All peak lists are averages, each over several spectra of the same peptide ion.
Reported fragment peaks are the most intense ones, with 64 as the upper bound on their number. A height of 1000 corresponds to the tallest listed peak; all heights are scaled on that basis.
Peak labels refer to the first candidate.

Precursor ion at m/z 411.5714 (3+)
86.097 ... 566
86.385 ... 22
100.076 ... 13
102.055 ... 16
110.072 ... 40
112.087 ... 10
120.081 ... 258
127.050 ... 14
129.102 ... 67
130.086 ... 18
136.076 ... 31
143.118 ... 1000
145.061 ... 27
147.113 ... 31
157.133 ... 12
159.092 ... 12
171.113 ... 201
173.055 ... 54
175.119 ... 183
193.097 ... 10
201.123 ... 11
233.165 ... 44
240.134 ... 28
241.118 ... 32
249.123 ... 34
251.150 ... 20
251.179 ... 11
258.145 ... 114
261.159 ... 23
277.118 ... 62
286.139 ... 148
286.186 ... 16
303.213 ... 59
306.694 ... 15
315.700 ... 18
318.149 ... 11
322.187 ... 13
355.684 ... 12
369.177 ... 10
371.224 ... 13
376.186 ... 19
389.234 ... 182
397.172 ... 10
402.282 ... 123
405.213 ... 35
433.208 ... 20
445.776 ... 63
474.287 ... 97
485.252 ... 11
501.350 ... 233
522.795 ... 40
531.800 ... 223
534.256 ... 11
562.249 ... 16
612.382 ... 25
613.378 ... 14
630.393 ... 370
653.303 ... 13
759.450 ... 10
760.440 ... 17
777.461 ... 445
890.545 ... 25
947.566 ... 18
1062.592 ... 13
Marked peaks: 175.119 y1 +R, 303.213 y2 +K, 402.282 y3 +V, 501.350 y4 +V, 251.179 y4²⁺, 630.393 y5 +E, 315.700 y5²⁺, 777.461 y6 +F, 389.234 y6²⁺, 890.545 y7 +L, 445.776 y7²⁺, 947.566 y8 +G, 474.287 y8²⁺, 1062.592 y9 +N(deam), 531.800 y9²⁺, 171.113 b2 +AV, 286.139 b3 +N(deam), 286.186 y2-NH3, 612.382 y5-H2O, 306.694 y5-H2O²⁺, 759.450 y6-H2O, 760.440 y6-NH3, 522.795 y9-H2O²⁺, 143.118 a2, 258.145 a3, 145.061 internal N(deam)G-CO, 173.055 internal N(deam)G, 233.165 internal LF-CO, 249.123 internal FE-CO, 261.159 internal LF, 277.118 internal FE, 376.186 internal FEV, 433.208 internal N(deam)GLF, 86.097 imm(L/I), 102.055 imm(E), 112.087 imm(R-NH3), 120.081 imm(F), 613.378 y5-H2O+i
Call: AVN(deam)GLFEVVKR
How sure: 0.99
Modified residues: deamidation on N3
Molecular formula: C56H93N15O16
Intensity explained: 90%
Bond coverage: 9 of 10
Protein's organism: Escherichia coli
Order not fixed by the main ion series: A1-V2

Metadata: The sample was sourced from Escherichia coli. How were the ions fragmented? By HCD.